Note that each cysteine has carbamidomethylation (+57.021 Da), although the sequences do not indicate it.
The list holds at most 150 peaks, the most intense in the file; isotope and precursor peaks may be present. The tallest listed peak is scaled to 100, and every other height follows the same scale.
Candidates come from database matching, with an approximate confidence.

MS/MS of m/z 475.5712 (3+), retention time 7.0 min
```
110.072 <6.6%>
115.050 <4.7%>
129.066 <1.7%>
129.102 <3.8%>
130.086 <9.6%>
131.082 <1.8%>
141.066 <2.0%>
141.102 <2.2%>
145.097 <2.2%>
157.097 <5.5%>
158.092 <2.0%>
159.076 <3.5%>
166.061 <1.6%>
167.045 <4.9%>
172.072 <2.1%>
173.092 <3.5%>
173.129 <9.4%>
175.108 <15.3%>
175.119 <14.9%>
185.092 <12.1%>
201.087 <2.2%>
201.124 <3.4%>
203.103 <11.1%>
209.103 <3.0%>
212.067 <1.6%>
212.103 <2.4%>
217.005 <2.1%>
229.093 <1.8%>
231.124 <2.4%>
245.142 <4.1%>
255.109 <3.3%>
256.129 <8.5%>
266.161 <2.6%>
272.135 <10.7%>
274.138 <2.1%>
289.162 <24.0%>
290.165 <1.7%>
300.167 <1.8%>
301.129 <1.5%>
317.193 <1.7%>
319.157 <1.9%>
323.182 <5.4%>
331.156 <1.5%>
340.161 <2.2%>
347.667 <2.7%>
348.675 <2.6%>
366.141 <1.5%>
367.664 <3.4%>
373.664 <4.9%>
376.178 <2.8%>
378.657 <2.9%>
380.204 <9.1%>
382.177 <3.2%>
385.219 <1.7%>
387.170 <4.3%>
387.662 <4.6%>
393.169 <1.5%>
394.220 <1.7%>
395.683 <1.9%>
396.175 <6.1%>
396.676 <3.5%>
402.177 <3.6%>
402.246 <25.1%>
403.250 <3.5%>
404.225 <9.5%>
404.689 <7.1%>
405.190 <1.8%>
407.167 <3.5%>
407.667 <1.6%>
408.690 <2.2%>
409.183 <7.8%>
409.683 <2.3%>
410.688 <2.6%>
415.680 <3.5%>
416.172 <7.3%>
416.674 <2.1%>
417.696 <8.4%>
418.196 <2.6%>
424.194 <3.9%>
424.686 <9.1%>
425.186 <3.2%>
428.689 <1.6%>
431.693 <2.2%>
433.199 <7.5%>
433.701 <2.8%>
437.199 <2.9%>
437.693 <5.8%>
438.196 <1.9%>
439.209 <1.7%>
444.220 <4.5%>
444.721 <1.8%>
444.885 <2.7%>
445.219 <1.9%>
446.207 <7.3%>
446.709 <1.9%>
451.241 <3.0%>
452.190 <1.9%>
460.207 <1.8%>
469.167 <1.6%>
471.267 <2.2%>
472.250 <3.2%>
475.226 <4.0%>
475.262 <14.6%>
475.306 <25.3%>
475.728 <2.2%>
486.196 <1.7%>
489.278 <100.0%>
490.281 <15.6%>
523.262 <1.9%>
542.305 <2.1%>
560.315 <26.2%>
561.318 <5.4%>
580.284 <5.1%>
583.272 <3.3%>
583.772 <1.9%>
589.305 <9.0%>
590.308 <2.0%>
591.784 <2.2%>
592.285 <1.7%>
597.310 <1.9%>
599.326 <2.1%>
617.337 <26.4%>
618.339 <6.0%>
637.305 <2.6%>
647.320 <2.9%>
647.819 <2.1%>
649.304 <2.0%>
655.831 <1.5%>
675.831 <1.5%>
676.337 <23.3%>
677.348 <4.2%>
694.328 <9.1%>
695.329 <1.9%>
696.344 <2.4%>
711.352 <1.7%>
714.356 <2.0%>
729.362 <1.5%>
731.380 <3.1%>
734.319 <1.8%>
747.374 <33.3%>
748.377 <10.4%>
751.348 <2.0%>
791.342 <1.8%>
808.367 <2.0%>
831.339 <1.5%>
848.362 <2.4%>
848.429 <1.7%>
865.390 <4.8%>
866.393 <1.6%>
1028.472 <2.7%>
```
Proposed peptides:
* K[GG]HAENNGASINR: 0.99
Modified residues: a diglycine remnant of ubiquitin on K1 | Theoretical neutral mass: 1423.6916 Da | Matched intensity: 52% | Taxon: Phaffia rhodozyma | Measured neutral mass: 1423.692 Da | Order not shown by the fragments: none
Annotation: 175.119 -> y(1) | 289.162 -> y(2) | 402.246 -> y(3) | 489.278 -> y(4) | 245.142 -> y(4)^2+ | 560.315 -> y(5) | 617.337 -> y(6) | 731.380 -> y(7) | 591.784 -> y(11)^2+ | 380.204 -> b(2) | 451.241 -> b(3) | 580.284 -> b(4) | 694.328 -> b(5) | 347.667 -> b(5)^2+ | 808.367 -> b(6) | 404.689 -> b(6)^2+ | 865.390 -> b(7) | 433.199 -> b(7)^2+ | 158.092 -> y(1)-NH3 | 272.135 -> y(2)-NH3 | 385.219 -> y(3)-NH3 | 471.267 -> y(4)-H2O | 472.250 -> y(4)-NH3 | 542.305 -> y(5)-H2O | 599.326 -> y(6)-H2O | 300.167 -> y(6)-H2O^2+ | 714.356 -> y(7)-NH3 | 1028.472 -> y(10)-NH3 | 583.272 -> y(11)-NH3^2+ | 791.342 -> b(6)-NH3 | 395.683 -> b(6)-H2O^2+ | 396.175 -> b(6)-NH3^2+ | 848.362 -> b(7)-NH3 | 424.194 -> b(7)-H2O^2+ | 424.686 -> b(7)-NH3^2+ | 460.207 -> b(8)-NH3^2+ | 129.066 -> internal-GA | 131.082 -> internal-AS-CO | 141.066 -> internal-AS-H2O | 159.076 -> internal-AS | 172.072 -> internal-NG | 173.092 -> internal-AE-CO | 173.129 -> internal-SI-CO | 201.087 -> internal-AE | 201.124 -> internal-SI | 209.103 -> internal-HA | 229.093 -> internal-NN | 452.190 -> internal-HAEN | 110.072 -> immonium H | 290.165 -> y(2) iso1 | 396.676 -> b(6)-NH3^2+ iso1 | 403.250 -> y(3) iso1 | 405.190 -> b(6)^2+ iso1 | 425.186 -> b(7)-NH3^2+ iso1 | 433.701 -> b(7)^2+ iso1 | 490.281 -> y(4) iso1 | 561.318 -> y(5) iso1 | 583.772 -> y(11)-NH3^2+ iso1 | 592.285 -> y(11)^2+ iso1 | 618.339 -> y(6) iso1 | 695.329 -> b(5) iso1 | 866.393 -> b(7) iso1

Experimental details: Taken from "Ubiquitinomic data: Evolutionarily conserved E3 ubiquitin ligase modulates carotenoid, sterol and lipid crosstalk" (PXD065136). The analysed material came from Phaffia rhodozyma. The sample: strain: CBS 6938; genotype: wild type; material: cells; time: 12 h culture; extract: K-ε-GG ubiquitin remnant peptide enrichment. The proteins underwent trypsin digestion. Fragment spectra were generated by HCD and measured on Q Exactive HF-X.